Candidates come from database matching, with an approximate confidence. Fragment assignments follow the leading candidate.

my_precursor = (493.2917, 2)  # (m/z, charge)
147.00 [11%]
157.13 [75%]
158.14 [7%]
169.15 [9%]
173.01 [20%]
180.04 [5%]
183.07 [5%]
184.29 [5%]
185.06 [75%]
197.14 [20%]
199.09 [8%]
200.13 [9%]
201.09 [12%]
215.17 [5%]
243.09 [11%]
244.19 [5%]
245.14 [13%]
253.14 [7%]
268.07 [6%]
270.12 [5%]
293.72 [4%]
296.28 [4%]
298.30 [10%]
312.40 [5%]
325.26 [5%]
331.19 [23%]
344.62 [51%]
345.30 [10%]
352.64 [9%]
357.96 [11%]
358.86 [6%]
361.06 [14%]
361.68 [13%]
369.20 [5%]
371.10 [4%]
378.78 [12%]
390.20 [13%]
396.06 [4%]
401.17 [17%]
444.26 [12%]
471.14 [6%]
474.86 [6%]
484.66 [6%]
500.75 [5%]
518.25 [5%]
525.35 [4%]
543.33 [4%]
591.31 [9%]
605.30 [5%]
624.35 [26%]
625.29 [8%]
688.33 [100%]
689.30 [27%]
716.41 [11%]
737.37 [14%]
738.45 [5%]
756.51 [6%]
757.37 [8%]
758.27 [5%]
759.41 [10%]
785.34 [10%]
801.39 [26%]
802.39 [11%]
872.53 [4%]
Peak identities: 147.00 (y1 +K), 331.19 (y3 +PS), 444.26 (y4 +L), 591.31 (y5 +M[+15.9949]), 296.28 (y5^2), 688.33 (y6 +P), 344.62 (y6^2), 801.39 (y7 +L), 401.17 (y7^2), 185.06 (b2 +AI), 298.30 (b3 +L), 157.13 (a2), 270.12 (a3), 689.30 (y6 isotope), 802.39 (y7 isotope)
Putative peptide: AILPM[+15.9949]LPSK
Probability correct: 99%
Runners-up: -
PTMs: oxidation on M5
Molecular formula: C45H80N10O12S
Mass error: +1.1 ppm
Explained intensity: 53%
Backbone bonds with an ion: 6 of 8
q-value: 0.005
Protein match: Polyribonucleotide nucleotidyltransferase (pnp, D6GRX8)
Protein positions: 407-415
Observed mass: 984.569 Da
Stretches of unproven order: A1-I2, P7-S8

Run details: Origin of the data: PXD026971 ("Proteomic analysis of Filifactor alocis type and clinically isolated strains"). Sample origin: Filifactor alocis. Experimental condition: material: cells; medium: fastidious anaerobe agar; time: 3 days; extract: tryptic digest (PreOmics iST). The sample was digested using trypsin. Spectra were recorded on Orbitrap Fusion using HCD fragmentation. Fragment tolerance: 0.5 m/z.